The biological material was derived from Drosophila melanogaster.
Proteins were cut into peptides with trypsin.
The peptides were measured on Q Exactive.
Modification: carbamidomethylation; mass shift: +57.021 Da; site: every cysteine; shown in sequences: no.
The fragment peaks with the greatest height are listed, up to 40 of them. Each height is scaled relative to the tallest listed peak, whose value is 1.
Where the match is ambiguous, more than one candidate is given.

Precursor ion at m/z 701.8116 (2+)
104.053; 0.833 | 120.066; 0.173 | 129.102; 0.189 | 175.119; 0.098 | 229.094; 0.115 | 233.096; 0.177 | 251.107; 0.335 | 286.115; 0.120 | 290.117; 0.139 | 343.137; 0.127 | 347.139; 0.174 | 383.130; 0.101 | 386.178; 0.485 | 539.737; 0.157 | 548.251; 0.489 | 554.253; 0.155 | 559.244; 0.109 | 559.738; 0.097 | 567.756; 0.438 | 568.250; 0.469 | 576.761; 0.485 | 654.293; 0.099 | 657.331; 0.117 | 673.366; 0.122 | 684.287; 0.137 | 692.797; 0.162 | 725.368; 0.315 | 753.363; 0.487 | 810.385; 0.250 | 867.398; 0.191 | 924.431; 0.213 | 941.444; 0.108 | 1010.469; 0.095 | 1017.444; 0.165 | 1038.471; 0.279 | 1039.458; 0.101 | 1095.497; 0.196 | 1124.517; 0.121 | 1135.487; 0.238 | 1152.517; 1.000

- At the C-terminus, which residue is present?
  Threonine, T.

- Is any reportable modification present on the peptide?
  Modifications to report: none.

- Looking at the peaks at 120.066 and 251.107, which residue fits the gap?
  For a gap of 131.041, the match is methionine (M), with residue mass 131.040.

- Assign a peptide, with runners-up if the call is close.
  NDRPGGGVGGGNGGMT
Est. probability: 0.99

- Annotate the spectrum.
  120.066: y1 +T
251.107: y2 +M
1017.444: y13
386.178: b3 +NDR
654.293: b7
753.363: b8 +V
810.385: b9 +G
924.431: b11 +GG
1038.471: b12 +N
1095.497: b13 +G
548.251: b13++
1152.517: b14 +G
576.761: b14++
233.096: y2-H2O
290.117: y3-H2O
347.139: y4-H2O
539.737: b13-NH3++
1135.487: b14-NH3
567.756: b14-H2O++
568.250: b14-NH3++
725.368: a8
1124.517: a14
229.094: internal GGN
286.115: internal GGGN
104.053: Imm-M

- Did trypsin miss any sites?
  It has none.

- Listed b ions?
  b3, b7, b8, b9, b11, b12, b13 and b14.

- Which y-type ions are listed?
  y1, y2 and y13.